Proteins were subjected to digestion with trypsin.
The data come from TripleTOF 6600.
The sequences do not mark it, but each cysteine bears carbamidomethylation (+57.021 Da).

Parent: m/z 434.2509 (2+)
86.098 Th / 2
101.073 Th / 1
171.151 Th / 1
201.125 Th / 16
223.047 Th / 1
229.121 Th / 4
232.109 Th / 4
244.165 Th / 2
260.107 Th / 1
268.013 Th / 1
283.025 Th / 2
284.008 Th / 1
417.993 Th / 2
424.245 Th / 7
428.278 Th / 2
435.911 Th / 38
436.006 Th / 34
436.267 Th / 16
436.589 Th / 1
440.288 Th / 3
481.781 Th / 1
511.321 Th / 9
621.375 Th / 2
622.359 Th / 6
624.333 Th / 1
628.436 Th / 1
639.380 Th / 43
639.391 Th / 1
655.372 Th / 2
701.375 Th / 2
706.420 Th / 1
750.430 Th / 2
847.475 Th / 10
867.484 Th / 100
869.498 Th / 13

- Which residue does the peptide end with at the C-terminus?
  K = lysine.

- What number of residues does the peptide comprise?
  It has 8 residues.

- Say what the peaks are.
  86.098 Imm-L/I; 201.125 a2; 229.121 b2; 244.165 y2; 440.288 y4; 511.321 y5; 622.359 y6-NH3; 624.333 b6; 639.380 y6

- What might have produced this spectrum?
  1. DIQAPVPK, 98%

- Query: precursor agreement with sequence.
  The deviation from the calculated m/z of 434.2504 is +1.2 ppm.